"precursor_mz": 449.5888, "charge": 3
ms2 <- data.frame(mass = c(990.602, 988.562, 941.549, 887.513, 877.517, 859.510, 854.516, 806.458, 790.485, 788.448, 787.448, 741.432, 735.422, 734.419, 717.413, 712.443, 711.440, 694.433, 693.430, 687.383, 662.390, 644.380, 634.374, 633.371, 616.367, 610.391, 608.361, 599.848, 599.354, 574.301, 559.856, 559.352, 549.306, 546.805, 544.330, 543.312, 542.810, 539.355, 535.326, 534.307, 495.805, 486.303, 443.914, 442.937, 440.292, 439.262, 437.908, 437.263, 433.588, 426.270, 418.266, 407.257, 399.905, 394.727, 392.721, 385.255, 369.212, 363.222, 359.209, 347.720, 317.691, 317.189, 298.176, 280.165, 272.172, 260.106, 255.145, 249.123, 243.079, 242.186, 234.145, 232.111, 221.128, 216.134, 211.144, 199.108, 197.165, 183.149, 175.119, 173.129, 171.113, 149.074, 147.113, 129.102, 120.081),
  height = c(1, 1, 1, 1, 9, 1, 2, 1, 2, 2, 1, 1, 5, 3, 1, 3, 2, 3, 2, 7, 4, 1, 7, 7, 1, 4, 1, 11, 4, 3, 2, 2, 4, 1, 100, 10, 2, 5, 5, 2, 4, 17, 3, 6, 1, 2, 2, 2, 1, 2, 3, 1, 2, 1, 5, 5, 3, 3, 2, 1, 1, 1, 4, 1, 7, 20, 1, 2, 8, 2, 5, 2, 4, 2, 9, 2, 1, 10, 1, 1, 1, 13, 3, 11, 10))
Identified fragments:
147.113 y1+ +K
234.145 y2+ +S
418.266 y4+ +AI
549.306 y5+ +M
662.390 y6+ +L
790.485 y7+ +K
877.517 y8+ +S
439.262 y8++
990.602 y9+ +L
495.805 y9++
544.330 y10++ +P
363.222 y10+++
608.361 y11++ +Q
260.106 b2+ +MQ
129.102 y1-H2O+
216.134 y2-H2O+
644.380 y6-H2O+
859.510 y8-H2O+
535.326 y10-H2O++
599.354 y11-H2O++
599.848 y11-NH3++
243.079 b2-NH3+
232.111 a2+
443.914 p-NH3+++
183.149 internal PL-CO
211.144 internal PL
280.165 internal PLS-H2O
298.176 internal PLS
426.270 internal PLSK
Best match: MQPLSKLMAISK (confidence 0.99)
Calculated monoisotopic mass: 1345.7462 Da; Precursor mass error: -1.2 ppm; Bonds covered: 10 of 11; Order not fixed by the main ion series: A9-I10
Probable second peptide in the scan: KIPTVATFTIPR (3+, m/z 448.61): y1+ 175.119, b2+ 242.186, y2+ 272.172, y3+ 385.255, y4+ 486.303, b5+ 539.355, b6+ 610.391, y5+ 633.371, b7+ 711.440, y6+ 734.419

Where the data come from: Sample details: run type: standard. Fragmentation technique: HCD. Material: synthetic peptides.